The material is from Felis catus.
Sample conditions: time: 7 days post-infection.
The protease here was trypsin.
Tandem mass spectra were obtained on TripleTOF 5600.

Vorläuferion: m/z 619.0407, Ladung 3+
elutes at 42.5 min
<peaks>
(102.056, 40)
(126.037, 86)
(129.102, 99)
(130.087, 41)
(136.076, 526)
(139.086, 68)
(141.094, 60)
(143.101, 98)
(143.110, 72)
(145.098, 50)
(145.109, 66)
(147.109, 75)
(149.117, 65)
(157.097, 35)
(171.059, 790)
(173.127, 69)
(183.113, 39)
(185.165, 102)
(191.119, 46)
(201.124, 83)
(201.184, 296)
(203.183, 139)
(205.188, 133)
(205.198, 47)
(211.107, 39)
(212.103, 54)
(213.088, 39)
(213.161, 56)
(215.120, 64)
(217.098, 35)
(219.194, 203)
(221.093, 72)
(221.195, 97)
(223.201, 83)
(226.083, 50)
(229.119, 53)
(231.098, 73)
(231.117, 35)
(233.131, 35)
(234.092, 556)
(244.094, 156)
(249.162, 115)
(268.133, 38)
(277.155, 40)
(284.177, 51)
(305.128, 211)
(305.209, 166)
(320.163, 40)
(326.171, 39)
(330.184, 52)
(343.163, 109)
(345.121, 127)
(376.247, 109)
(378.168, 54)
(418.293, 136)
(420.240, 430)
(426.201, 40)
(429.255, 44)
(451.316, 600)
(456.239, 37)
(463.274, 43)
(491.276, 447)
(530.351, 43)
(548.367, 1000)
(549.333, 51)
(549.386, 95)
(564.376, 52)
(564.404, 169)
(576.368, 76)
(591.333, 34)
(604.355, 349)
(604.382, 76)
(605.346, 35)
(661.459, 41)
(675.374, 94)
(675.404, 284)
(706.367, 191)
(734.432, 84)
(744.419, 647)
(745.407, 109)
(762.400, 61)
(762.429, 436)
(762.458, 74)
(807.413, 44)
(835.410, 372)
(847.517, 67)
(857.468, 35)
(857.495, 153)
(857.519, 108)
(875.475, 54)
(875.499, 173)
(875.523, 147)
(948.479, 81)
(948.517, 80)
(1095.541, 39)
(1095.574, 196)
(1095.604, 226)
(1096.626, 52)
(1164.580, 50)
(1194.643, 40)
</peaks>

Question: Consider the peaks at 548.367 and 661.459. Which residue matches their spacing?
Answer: The peaks are 113.092 apart, matching leucine or isoleucine (L/I) with residue mass 113.084.

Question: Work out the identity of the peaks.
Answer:
451.316: y1
548.367: y2
661.459: y3
420.240: b1
491.276: b2
604.355: b3
675.404: b4
762.429: b5
875.523: b6
1095.604: b8
744.419: b5-H2O
857.495: b6-H2O
463.274: a2
576.368: a3
734.432: a5
847.517: a6
320.163: int(YGV)
136.076: imm(Y)

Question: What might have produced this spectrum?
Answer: (+304.21)-DALASIYGVIPK(+304.21) (prob. 99%)

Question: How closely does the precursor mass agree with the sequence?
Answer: A theoretical m/z of 619.0431 puts the error at -4.0 ppm.